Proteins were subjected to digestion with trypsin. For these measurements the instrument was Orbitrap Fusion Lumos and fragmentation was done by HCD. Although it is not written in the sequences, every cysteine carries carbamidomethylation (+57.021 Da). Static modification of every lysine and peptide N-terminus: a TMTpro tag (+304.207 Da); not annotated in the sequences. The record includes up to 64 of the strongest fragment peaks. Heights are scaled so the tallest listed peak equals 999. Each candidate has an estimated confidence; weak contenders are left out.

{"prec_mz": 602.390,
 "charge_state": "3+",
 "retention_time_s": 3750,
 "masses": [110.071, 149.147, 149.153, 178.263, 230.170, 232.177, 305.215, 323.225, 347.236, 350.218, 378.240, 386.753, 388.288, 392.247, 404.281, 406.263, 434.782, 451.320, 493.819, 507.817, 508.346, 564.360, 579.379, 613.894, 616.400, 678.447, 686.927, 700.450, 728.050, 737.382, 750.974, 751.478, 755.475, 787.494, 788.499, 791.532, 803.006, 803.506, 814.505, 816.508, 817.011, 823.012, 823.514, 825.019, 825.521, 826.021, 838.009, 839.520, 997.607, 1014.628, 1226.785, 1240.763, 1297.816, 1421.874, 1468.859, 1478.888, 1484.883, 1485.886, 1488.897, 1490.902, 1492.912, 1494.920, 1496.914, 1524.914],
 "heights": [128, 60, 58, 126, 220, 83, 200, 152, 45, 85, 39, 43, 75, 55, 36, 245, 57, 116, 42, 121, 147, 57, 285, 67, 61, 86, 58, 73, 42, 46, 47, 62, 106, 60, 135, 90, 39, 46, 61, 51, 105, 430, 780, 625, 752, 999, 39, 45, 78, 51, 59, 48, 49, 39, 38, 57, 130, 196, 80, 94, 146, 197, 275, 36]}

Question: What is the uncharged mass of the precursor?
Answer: Multiplying (m/z − 1.00728) by 3 gives a neutral mass of 1804.148 Da.

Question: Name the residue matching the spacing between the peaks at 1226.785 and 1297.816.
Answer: Observed difference: 71.031. Matching residue: alanine (A). Residue mass: 71.037.

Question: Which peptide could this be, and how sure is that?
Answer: {"TPIRLELVAGK": "very high"}

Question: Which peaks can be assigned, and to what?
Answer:
- tag ion, 305.215
- b4-17(2+), 378.240
- b4(2+), 386.753
- b1, 406.263
- b5-17(2+), 434.782
- y1, 451.320
- b6(2+), 507.817
- y2, 508.346
- b7(2+), 564.360
- y3, 579.379
- b8(2+), 613.894
- b3, 616.400
- y4, 678.447
- y10(2+), 700.450
- b4-17, 755.475
- y5, 791.532
- b6-17, 997.607
- b6, 1014.628
- b8, 1226.785
- b9, 1297.816

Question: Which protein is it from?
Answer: CDGSH iron-sulfur domain-containing protein 3, mitochondrial (Cisd3, B1AR13), residues 55 to 65.

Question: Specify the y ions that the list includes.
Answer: y1, y2, y3, y4, y5 and y10.

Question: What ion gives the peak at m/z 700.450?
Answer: You are looking at y10(2+) at m/z 700.450, which corresponds to the last 10 residues (PIRLELVAGK), charge 2+.